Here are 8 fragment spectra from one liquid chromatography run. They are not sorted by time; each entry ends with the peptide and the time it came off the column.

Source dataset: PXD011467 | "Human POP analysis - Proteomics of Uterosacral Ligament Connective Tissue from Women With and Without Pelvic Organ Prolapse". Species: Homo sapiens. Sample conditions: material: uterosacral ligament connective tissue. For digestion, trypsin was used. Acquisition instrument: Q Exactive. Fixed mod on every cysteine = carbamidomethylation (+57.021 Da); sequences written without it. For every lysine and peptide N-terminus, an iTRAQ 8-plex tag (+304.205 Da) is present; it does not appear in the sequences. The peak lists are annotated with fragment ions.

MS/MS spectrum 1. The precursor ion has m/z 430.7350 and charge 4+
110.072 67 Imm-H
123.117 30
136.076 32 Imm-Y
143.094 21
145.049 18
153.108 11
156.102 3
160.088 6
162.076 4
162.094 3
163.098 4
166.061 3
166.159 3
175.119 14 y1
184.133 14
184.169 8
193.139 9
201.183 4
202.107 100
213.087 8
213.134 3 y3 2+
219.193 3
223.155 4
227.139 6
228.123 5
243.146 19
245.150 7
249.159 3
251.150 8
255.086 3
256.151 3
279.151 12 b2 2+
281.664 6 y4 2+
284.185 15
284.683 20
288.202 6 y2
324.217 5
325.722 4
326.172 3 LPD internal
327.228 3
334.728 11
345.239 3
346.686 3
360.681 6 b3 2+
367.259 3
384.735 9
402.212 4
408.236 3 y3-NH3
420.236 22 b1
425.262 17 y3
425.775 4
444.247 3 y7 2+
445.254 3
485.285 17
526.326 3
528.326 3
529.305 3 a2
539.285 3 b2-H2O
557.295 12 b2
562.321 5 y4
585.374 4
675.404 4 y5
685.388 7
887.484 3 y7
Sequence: DHYLPDLHHLR
Match confidence: confident, 99%
Eluted at 39.6 min

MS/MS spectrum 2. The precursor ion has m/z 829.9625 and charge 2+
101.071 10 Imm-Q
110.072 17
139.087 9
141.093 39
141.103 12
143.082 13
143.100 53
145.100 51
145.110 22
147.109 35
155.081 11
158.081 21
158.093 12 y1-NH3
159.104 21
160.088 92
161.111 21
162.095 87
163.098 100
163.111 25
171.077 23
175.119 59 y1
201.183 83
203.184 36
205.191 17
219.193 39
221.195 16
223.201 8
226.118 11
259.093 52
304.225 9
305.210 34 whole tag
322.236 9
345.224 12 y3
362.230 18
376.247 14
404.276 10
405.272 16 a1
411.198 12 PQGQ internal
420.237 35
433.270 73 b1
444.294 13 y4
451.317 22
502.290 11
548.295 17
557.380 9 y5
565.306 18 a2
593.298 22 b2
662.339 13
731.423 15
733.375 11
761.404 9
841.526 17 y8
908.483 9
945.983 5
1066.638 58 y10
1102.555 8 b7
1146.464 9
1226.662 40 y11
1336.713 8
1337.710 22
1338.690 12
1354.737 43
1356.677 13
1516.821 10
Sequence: QCPQGQVIVAVR
Match confidence: confident, 99%
Eluted at 35.1 min

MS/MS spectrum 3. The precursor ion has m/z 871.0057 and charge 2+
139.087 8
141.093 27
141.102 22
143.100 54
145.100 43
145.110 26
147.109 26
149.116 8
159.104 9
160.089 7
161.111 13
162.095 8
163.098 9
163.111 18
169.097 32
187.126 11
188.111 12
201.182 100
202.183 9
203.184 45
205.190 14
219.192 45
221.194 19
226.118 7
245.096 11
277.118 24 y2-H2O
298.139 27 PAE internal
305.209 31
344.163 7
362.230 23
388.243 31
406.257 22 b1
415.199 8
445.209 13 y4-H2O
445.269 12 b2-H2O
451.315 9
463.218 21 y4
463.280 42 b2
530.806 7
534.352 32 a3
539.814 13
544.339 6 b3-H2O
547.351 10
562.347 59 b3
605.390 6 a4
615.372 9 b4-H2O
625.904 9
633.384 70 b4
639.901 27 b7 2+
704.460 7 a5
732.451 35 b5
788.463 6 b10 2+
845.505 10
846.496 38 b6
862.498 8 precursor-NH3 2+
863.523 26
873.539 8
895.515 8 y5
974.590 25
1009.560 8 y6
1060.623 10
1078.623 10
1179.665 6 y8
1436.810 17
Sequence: TGVAVNKPAEF
Match confidence: confident, 99%
Eluted at 38.8 min

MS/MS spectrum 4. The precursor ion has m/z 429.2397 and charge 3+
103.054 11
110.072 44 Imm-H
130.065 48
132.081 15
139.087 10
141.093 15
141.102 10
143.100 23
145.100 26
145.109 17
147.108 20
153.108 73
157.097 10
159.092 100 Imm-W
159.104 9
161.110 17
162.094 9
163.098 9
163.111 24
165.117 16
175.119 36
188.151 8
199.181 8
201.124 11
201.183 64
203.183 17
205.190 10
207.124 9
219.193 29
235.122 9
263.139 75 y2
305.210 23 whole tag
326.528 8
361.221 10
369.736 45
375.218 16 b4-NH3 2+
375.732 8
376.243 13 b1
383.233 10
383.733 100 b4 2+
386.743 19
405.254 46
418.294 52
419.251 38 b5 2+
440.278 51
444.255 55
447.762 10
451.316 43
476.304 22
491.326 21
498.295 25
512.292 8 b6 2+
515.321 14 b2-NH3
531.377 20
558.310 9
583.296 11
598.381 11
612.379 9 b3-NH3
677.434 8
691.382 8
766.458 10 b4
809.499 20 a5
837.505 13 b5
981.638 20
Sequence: ARPHAWPF
Match confidence: fairly confident, 90%
Eluted at 41.7 min

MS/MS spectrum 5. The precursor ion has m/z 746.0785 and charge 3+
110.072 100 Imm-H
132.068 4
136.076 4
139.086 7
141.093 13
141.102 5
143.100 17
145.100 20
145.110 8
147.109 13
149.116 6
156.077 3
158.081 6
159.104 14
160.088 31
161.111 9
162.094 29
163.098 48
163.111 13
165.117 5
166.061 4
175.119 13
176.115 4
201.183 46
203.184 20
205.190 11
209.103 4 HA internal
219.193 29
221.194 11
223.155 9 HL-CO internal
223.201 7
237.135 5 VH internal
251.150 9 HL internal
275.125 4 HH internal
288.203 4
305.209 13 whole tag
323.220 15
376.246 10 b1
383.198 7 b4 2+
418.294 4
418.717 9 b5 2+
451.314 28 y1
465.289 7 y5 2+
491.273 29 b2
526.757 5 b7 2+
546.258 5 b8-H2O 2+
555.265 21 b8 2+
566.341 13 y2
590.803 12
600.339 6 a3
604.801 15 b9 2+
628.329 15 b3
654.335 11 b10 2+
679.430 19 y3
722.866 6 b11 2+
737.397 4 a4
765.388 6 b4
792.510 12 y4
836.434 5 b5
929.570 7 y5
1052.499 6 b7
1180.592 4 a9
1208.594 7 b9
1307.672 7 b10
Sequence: ADHHATN[Deamidated]GVVHLIDK
Match confidence: confident, 98%
Eluted at 38.7 min

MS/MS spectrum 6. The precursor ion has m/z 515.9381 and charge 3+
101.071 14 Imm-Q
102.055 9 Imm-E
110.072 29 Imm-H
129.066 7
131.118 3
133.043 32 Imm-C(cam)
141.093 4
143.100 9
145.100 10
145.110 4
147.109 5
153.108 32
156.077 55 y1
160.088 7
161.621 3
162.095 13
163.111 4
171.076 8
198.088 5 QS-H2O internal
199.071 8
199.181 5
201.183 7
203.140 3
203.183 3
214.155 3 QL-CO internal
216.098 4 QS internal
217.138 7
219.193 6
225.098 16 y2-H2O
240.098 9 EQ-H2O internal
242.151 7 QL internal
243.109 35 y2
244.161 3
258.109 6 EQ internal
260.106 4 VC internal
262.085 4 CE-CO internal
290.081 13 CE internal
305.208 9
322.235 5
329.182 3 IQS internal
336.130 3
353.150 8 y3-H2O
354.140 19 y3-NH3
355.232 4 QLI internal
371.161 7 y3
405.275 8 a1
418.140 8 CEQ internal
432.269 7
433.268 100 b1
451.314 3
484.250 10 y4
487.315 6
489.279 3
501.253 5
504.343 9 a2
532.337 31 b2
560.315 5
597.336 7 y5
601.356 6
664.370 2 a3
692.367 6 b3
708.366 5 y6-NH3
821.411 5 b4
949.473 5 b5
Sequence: QVCEQLIQSH
Match confidence: confident, 99%
Eluted at 35.6 min

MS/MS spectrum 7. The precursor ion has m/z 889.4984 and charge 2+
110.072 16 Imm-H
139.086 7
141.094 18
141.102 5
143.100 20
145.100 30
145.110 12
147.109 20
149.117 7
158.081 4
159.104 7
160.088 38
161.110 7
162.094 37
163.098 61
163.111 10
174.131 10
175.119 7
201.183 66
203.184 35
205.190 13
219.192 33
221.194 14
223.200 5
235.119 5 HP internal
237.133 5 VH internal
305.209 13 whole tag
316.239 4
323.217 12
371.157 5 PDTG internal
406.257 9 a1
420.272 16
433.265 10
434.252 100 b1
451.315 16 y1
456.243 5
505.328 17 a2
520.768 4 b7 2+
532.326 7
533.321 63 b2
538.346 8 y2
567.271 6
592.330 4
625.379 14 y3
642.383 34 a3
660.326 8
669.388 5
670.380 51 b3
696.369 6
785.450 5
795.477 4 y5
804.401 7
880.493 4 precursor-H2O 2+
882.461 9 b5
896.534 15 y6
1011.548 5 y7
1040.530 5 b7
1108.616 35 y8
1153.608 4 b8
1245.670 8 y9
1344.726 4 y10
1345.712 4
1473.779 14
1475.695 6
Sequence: Q[Deamidated]VHPDTGISSK
Match confidence: confident, 99%
Eluted at 23.0 min

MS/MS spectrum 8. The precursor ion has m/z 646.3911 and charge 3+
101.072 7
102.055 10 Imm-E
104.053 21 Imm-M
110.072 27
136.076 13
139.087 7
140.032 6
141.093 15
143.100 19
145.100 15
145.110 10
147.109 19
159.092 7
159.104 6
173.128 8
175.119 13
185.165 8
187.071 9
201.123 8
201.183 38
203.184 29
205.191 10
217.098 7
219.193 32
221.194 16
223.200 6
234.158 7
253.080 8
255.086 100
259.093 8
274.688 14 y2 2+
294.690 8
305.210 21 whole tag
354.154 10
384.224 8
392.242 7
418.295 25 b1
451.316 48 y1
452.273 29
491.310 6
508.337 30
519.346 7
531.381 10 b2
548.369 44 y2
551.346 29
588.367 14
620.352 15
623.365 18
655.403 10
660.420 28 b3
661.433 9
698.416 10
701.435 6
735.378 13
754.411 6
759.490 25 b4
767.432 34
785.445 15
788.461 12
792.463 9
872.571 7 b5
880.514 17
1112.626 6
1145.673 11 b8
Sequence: LLEVLSGEMLPK
Match confidence: confident, 99%
Eluted at 85.4 min